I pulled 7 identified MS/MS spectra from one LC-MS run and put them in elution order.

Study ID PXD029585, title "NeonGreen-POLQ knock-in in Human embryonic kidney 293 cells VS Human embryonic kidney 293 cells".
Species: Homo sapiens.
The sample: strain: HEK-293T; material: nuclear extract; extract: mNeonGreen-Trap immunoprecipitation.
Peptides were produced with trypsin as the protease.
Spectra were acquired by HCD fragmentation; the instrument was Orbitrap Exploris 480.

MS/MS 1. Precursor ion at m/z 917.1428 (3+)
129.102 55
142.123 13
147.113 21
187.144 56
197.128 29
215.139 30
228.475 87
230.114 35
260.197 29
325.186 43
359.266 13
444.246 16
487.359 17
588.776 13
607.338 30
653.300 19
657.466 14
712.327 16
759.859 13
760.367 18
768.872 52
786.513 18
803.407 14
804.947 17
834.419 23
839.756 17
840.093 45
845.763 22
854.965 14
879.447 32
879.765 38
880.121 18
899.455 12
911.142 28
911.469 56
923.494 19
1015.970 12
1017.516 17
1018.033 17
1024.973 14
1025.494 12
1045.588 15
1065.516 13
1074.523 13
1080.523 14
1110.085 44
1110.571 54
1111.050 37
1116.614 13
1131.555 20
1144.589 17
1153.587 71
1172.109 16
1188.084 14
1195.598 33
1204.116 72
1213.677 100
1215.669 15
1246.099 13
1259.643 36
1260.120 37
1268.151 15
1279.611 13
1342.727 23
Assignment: LTQTSGQSTHTHKEPASGDEGIKVLK (99%)
Formula: C116H193N35O42; Precursor error: +0.8 ppm
Ions assigned:
y1-H2O+	129.102
y1+	147.113
a2+	187.144
b2-H2O+	197.128
b2+	215.139
internal TQ	230.114
y2+	260.197
b3-H2O+	325.186
y3+	359.266
b4+	444.246
y4+	487.359
y12++	607.338
y6+	657.466
b14-H2O++	759.859
b14-NH3++	760.367
b14++	768.872
y7+	786.513
y24+++	845.763
y16++	854.965
y25+++	879.447
precursor-H2O+++	911.142
precursor-NH3+++	911.469
y17++	923.494
y10+	1045.588
y21++	1110.085
y11+	1116.614
y22-H2O++	1144.589
y22++	1153.587
y23-NH3++	1195.598
y23++	1204.116
y12+	1213.677
y24-NH3++	1259.643
y24++	1268.151
b12+	1279.611
y13+	1342.727

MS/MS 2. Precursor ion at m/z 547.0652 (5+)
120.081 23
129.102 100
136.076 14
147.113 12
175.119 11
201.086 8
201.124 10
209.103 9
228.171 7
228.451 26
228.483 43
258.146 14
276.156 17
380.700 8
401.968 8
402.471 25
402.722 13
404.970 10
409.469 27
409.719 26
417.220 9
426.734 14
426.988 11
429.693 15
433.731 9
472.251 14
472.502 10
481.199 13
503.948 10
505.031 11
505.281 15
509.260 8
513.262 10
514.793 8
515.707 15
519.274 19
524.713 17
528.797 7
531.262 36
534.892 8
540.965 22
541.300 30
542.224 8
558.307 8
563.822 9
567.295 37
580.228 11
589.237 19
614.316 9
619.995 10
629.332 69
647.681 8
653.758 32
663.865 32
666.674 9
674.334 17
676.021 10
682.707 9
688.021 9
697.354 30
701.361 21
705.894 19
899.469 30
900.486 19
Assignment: HAATHGPADCSEEVAEVKPKPETEAK (90%)
Formula: C115H183N33O42S; Precursor error: -0.8 ppm
Ions assigned:
y1-H2O+	129.102
y1+	147.113
y2-NH3+	201.124
b2+	209.103
b9++	429.693
b10++	481.199
y9-H2O++	505.281
b11-H2O++	515.707
b11++	524.713
y10++	563.822
b12-H2O++	580.228
b12++	589.237
b13++	653.758
y12++	663.865
y6+	674.334

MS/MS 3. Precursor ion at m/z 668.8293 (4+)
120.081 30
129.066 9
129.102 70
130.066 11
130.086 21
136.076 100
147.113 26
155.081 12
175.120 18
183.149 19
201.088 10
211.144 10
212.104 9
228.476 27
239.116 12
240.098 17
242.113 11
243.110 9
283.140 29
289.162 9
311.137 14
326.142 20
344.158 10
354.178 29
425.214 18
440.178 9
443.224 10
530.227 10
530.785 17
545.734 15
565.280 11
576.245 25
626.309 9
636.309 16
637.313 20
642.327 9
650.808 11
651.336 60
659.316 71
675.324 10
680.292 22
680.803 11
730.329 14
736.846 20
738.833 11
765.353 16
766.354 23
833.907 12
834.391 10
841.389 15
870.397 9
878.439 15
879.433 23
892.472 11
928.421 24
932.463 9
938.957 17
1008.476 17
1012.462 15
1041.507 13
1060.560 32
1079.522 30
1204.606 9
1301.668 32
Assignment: GGQTVPGQAPLCFDPGSPASDKTEGKK (90%)
Formula: C114H182N32O40S; Precursor error: -1.2 ppm
Ions assigned:
Imm-F	120.081
y1-H2O+	129.102
y1-NH3+	130.086
y1+	147.113
internal PGS	242.113
b3+	243.110
internal PGQ	283.140
b4-H2O+	326.142
b4+	344.158
internal PGQA	354.178
b5-H2O+	425.214
b5+	443.224
y10++	530.785
internal PLCFD	576.245
y18+++	626.309
y13-H2O++	642.327
y13++	651.336
y8+	892.472
y18++	938.957
y10+	1060.560
y12+	1204.606
y13+	1301.668

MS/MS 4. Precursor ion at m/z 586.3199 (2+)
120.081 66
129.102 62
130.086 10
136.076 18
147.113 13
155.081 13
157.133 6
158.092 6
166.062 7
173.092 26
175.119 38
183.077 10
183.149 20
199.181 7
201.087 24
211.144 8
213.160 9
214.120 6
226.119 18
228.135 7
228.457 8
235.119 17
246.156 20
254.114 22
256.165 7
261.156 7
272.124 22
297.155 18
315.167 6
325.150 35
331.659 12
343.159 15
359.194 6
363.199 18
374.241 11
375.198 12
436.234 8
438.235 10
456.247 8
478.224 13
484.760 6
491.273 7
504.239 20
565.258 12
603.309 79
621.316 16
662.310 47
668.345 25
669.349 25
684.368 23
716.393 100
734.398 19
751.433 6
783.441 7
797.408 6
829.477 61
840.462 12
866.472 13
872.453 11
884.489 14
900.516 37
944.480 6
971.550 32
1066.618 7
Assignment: EAAALIVEEAR (99%)
Formula: C50H86N14O18; Precursor error: +0.7 ppm
Ions assigned:
y1-NH3+	158.092
a2+	173.092
y1+	175.119
b2-H2O+	183.077
b2+	201.087
internal IV	213.160
internal AAA	214.120
y2+	246.156
b3-H2O+	254.114
internal AAL	256.165
b3+	272.124
a4+	315.167
b4-H2O+	325.150
b4+	343.159
y3+	375.198
b5-H2O+	438.235
b5+	456.247
y4+	504.239
y5+	603.309
y6+	716.393
y7+	829.477
y8+	900.516
y9+	971.550
Apparently also in the isolation window: IGRIEDVTPIPSDSTR [z=3] - y3+ 363.199, y4+ 478.224, y5+ 565.258, y6+ 662.310, b6+ 684.368, b7+ 783.441, b8+ 884.489

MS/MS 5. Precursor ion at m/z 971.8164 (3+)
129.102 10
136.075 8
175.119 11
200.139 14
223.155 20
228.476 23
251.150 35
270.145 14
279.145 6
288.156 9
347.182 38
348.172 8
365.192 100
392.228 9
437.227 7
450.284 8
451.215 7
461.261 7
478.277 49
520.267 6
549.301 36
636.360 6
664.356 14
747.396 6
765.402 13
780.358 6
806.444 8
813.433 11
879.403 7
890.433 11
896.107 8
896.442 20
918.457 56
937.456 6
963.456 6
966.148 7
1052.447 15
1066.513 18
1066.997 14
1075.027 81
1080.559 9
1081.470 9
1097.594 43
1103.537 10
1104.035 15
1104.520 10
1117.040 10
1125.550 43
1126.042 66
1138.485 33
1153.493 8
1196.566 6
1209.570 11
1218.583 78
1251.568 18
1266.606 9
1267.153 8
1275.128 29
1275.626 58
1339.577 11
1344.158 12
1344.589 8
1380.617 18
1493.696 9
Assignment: NIHLWTPTDGGSWHVDQRPFVGHTR (90%)
Formula: C131H189N41O36; Precursor error: +1.9 ppm
Ions assigned:
y1+	175.119
a2+	200.139
internal IH-CO	223.155
internal IH	251.150
b3-H2O+	347.182
b3+	365.192
internal HLW	437.227
a4+	450.284
b4+	478.277
y9++	549.301
a5+	636.360
b5+	664.356
b6-H2O+	747.396
b6+	765.402
y7+	813.433
y23+++	896.107
y23+++ iso1	896.442
y16++	918.457
precursor-NH3+++	966.148
y19-NH3++	1066.513
y19++	1075.027
y9-NH3+	1080.559
y9+	1097.594
y20-NH3++	1117.040
y20++	1125.550
y20++ iso1	1126.042
y21-H2O++	1209.570
y21++	1218.583
y22-NH3++	1266.606
y22++	1275.128
y22++ iso1	1275.626

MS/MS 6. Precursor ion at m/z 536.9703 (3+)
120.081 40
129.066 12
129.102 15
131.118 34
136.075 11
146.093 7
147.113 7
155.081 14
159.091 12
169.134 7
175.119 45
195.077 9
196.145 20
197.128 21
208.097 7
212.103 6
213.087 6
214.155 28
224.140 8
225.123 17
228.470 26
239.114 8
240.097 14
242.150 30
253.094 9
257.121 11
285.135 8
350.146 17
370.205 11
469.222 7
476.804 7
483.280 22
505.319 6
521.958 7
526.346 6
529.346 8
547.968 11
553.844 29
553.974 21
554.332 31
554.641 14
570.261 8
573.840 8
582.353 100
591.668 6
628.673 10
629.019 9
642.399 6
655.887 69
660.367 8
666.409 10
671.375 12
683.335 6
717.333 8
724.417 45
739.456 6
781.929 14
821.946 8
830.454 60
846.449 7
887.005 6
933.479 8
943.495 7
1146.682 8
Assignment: SRNPDFLLHIIQR (90%)
Formula: C72H117N23O19; Precursor error: -0.3 ppm
Ions assigned:
Imm-F	120.081
y1+	175.119
y4+	529.346
b5+	570.261
y5+	666.409
b6+	717.333
b8+	943.495

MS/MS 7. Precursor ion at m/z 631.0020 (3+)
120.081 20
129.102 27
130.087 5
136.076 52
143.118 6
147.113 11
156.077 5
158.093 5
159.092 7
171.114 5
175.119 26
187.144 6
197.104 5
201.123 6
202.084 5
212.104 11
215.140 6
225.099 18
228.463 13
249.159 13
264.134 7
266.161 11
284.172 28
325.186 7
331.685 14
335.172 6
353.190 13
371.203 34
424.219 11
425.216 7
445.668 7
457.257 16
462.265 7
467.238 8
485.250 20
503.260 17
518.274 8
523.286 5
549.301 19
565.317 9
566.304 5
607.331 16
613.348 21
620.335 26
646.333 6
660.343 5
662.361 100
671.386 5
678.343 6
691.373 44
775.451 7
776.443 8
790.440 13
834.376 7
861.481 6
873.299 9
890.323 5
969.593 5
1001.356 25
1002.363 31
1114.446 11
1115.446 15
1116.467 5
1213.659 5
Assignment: IYSNSLPPSAAVAASSSLR (90%)
Formula: C82H135N23O28; Precursor error: -0.3 ppm
Ions assigned:
Imm-Y	136.076
y1-NH3+	158.093
y1+	175.119
a2+	249.159
internal PPSAA	424.219
y4+	462.265
internal PPSAAV	523.286
y5+	549.301
y13++	607.331
y6+	620.335
b6-H2O+	660.343
b6+	678.343
y7+	691.373
y8+	790.440
y9+	861.481
y13+	1213.659
Apparently also in the isolation window: SGMSHEEDQLIPNLYR [z=3] - y5+ 662.361, y6+ 775.451, b8+ 873.299, b10+ 1114.446